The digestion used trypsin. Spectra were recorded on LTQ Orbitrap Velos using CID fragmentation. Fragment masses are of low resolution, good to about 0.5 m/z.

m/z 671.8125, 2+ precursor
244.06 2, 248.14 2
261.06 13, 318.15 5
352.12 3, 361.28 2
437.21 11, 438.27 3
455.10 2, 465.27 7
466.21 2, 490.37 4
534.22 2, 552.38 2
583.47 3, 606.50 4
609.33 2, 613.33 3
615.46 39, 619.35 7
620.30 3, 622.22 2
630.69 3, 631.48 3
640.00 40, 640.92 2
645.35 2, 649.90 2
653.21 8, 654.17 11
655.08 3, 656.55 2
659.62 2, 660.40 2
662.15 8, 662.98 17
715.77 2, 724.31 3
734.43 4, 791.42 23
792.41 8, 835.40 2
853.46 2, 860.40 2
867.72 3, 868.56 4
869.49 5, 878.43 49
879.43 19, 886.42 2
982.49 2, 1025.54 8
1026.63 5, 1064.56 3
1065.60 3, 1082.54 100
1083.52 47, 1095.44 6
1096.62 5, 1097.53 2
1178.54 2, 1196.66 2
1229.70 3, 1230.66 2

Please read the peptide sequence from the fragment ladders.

With a charge of 2+, the precursor at m/z 671.8125 amounts to 1341.610 Da as a neutral molecule.

y ions read from the C-terminal end; the starting point is water plus a proton (19.018):
y2 248.14: +229.12 = a gap consistent with D + N, or K/Q + T
y3 361.28: +113.14 = L/I
y4 490.37: +129.09 = E
y5 619.35: +128.98 = E
y6 734.43: +115.08 = D
y7 791.42: +56.99 = G
y8 878.43: +87.01 = S
y9 1025.54: +147.11 = F
y10 1082.54: +57.00 = G
y11 1229.70: +147.16 = maybe F, or M(+15.99)
Whole peptide (MH+) minus the last y ion: 112.92 = L/I

Stepping through the b ions from the N-terminus, beginning from a proton (1.007):
b2 261.06: +260.05 = a gap consistent with E + M, or F + L/I, or L/I + M(+15.99), or P + Y
b3 318.15: +57.09 = G
b4 465.27: +147.12 = F
b5 552.38: +87.11 = S
b6 609.33: +56.95 = G
b7 724.31: +114.98 = D
b8 853.46: +129.15 = E
b9 982.49: +129.03 = E
b10 1095.44: +112.95 = L/I
What is left from the last b ion to MH+ less water: 229.17 = a gap consistent with D + N, or K/Q + T

What the steps support is L<gap 147.16>GFSGDEEL<gap 229.12>; they leave the rest open. Each L may be isoleucine.

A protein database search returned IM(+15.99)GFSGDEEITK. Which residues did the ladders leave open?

147.16: M(+15.99), 147.035 by calculation
229.12: TK, 229.143 by calculation
Calculated mass 1341.612 Da; observed 1341.610 Da.

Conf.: 99%
Ion assignments:
y2+: 248.14
b2+: 261.06
b3+: 318.15
y3+: 361.28
a4+: 437.21
b4+: 465.27
b4+ 13C: 466.21
y4+: 490.37
b5-H2O+: 534.22
b5+: 552.38
b6+: 609.33
y11++: 615.46
y5+: 619.35
y5+ 13C: 620.30
parent-H2O++: 662.98
b7+: 724.31
y6+: 734.43
y7+: 791.42
y7+ 13C: 792.41
b8-H2O+: 835.40
b8+: 853.46
y8-H2O+: 860.40
y8+: 878.43
y8+ 13C: 879.43
b9+: 982.49
y9+: 1025.54
y9+ 13C: 1026.63
y10-H2O+: 1064.56
y10+: 1082.54
y10+ 13C: 1083.52
b10+: 1095.44
b10+ 13C: 1096.62
b11-H2O+: 1178.54
y11+: 1229.70
y11+ 13C: 1230.66